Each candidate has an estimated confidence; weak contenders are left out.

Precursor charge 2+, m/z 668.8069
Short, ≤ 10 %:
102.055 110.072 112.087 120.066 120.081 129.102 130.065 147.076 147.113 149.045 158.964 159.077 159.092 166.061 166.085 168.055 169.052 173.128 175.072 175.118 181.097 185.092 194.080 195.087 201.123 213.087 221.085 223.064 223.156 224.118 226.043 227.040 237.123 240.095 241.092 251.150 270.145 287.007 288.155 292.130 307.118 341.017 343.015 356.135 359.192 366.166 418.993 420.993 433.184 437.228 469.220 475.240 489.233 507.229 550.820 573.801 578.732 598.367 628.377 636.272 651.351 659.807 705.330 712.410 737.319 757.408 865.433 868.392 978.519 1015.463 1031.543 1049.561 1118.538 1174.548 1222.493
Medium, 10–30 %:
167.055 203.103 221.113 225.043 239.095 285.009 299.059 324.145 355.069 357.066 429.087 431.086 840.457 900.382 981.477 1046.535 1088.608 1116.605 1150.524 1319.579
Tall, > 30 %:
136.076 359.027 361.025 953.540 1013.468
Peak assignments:
| m/z | ion |
|---|---|
| 175.12 | y1 +R |
| 507.23 | y4 +GW[+31.9898]G |
| 636.27 | y5 +E |
| 737.32 | y6 +T |
| 900.38 | y7 +Y |
| 1013.47 | y8 +L |
| 1150.52 | y9 +H |
| 324.15 | b2 +WH |
| 437.23 | b3 +L |
| 433.18 | y3-NH3 |
| 102.06 | imm(E) |
| 110.07 | imm(H) |
| 112.09 | imm(R-NH3) |
| 136.08 | imm(Y) |
| 159.09 | imm(W) |
Ranked matches:
#1 WHLYTEGW[+31.9898]GR (prob. 0.85)
#2 anything else (prob. 0.15)
Monoisotopic mass: 1335.5996 Da | Precursor mass error: -0.3 ppm | Backbone bonds with an ion: 7 of 9 | Organism: Candidatus Nitrosocaldus

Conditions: The material is from Candidatus Nitrosocaldus cavascurensis. The sample: material: cell membrane fraction; medium: freshwater medium with 1 mM ammonium chloride and 1 mM pyruvate; setting: bioreactor batch culture at 68 °C, pH 7.0; extract: n-dodecyl-beta-D-maltoside solubilized membrane proteins, blue-native PAGE gel bands. Proteolytic enzyme: trypsin. Note that the instrument was Q Exactive HF. The peak lists were processed by MaxQuant, which moves fragments of known charge to their 1+ m/z.